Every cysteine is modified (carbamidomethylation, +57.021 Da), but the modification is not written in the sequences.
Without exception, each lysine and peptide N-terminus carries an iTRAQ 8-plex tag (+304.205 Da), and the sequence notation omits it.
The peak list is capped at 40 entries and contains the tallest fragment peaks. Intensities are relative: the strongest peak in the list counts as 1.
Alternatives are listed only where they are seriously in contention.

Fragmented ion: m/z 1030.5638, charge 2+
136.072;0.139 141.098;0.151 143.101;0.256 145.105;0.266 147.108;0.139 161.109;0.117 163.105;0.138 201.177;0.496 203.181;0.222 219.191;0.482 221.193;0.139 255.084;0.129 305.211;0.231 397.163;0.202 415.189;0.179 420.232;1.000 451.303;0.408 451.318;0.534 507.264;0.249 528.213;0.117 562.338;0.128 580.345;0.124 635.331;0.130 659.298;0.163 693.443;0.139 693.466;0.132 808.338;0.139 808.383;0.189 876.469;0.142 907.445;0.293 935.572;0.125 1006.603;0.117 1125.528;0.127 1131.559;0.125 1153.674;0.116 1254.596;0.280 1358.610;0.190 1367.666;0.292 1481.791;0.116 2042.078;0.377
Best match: N[Deamidated]SWDVFAEILEK - 99%
Calculated monoisotopic mass: 2059.1087 Da | Explained intensity: 39% | Observed mass: 2059.113 Da
Marked peaks: 305.211 (cleaved tag), 420.232 (b1), 451.318 (y1), 507.264 (b2), 693.443 (y3), 808.383 (b4), 907.445 (b5), 935.572 (y5), 1006.603 (y6), 1153.674 (y7), 1254.596 (b8), 1367.666 (b9)

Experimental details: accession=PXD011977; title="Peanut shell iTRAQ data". The sample comes from Arachis hypogaea. Experimental condition: run type: fraction series; material: shell; extract: high-pH reversed-phase peptide fraction; itraq channels: mixed treatment conditions. Digestion: trypsin. Instrument = TripleTOF 5600.